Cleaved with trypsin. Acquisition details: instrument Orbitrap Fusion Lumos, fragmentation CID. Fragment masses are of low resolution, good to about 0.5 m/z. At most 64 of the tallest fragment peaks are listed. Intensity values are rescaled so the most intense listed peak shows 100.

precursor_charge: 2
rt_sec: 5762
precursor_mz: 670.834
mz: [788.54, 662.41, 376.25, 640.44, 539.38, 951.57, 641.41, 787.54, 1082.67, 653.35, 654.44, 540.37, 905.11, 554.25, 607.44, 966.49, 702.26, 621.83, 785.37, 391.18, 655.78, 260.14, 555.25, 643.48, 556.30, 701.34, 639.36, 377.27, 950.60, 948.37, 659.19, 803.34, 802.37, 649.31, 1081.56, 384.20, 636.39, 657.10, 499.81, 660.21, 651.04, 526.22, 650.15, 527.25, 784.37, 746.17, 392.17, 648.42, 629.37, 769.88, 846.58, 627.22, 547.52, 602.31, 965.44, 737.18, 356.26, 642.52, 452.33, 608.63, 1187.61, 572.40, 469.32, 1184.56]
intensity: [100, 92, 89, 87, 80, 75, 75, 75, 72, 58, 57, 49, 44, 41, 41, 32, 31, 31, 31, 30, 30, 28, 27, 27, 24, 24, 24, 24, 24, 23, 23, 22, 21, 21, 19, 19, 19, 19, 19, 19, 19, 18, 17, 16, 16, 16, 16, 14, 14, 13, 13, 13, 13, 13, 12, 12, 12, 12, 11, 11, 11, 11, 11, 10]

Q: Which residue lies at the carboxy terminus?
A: Lysine [K].

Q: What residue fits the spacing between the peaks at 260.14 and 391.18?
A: The spacing of 131.04 matches methionine (M), whose residue mass is 131.04.

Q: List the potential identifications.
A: VC[+57.0215]MYFTYK[+229.1629] - 99%

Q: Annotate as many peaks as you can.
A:
b2 260.14
y1 376.25
y1 isotope 377.27
b3 391.18
a4 526.22
y2 539.38
b4 554.25
y3 640.44
b5 701.34
b6-H2O 784.37
y4 787.54
b6 802.37
y5 950.60
b7 965.44
y6 1081.56

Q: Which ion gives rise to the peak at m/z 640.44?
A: The signal at m/z 640.44 corresponds to y3, namely the last 3 residues (TYK), charge 1+.

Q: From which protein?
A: Elongin-C (ELOC, Q15369), residues 73 to 80.